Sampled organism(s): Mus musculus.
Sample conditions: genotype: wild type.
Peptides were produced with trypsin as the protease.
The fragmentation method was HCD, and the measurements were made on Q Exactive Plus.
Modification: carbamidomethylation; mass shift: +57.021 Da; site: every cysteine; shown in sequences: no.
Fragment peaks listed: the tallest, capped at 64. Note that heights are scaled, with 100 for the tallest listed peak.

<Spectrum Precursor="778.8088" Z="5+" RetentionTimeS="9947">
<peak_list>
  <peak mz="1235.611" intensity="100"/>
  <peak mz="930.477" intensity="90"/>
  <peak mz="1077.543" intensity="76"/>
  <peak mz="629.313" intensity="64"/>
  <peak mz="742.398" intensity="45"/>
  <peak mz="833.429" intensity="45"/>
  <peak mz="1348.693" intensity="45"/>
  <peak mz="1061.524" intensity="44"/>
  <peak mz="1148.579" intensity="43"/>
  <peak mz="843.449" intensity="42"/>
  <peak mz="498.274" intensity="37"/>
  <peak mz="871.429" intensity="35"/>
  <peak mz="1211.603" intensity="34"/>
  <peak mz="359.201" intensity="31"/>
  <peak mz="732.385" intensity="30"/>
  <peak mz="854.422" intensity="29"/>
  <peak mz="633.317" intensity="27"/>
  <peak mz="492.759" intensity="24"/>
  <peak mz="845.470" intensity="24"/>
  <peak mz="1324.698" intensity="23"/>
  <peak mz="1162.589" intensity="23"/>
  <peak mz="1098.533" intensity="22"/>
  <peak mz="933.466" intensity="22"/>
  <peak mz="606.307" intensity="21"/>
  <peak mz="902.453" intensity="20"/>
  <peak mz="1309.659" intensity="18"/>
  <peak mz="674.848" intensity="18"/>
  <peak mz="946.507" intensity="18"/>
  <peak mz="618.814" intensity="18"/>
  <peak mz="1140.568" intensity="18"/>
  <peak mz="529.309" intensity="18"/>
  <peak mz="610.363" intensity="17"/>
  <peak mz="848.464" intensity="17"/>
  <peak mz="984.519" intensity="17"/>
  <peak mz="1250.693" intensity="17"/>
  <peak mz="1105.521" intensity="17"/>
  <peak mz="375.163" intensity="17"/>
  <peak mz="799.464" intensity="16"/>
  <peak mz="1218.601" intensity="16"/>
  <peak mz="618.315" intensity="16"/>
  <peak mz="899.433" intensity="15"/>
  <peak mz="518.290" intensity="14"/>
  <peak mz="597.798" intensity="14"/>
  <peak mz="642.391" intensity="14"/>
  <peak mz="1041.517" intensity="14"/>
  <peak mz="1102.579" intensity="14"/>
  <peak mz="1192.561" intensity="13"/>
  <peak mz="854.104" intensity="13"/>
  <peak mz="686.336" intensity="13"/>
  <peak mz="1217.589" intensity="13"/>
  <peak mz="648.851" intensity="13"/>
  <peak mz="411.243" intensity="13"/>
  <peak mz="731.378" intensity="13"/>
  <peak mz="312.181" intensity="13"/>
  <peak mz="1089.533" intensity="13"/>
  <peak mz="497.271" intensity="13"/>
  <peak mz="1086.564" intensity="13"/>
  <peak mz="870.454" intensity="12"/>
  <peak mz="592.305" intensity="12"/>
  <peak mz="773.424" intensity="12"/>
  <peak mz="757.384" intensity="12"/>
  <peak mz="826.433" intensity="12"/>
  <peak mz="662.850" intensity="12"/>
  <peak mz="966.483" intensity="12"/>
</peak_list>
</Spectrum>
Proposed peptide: FSPLTANLM(+15.99)NLLAENGRLGNTQGIISAFSTIMSVHR
Confidence in the match: 90%
Calculated monoisotopic mass: 3888.9979 Da
Mass error: +2.5 ppm
Intensity explained: 43%
Bond coverage: 12 of 35
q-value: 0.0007
From protein: ATP synthase peripheral stalk subunit OSCP, mitochondrial (Atp5po, Q9DB20)
Protein positions: 101-136
Precursor neutral mass: 3889.008 Da
Residues the ladder does not order: F1-N10, L12-I24, V34-R36
Peaks accounted for: y3+ 411.243 | PLTAN internal 497.271 | y4+ 498.274 | y11++ 618.315 | y11++ 13C 618.814 | y5+ 629.313 | y12++ 674.848 | y6+ 742.398 | b8-H2O+ 826.433 | y7+ 843.449 | y8+ 930.477 | y9+ 1077.543 | b10+ 1105.521 | y10+ 1148.579 | y11-H2O+ 1217.589 | b11+ 1218.601 | y11+ 1235.611 | y12+ 1348.693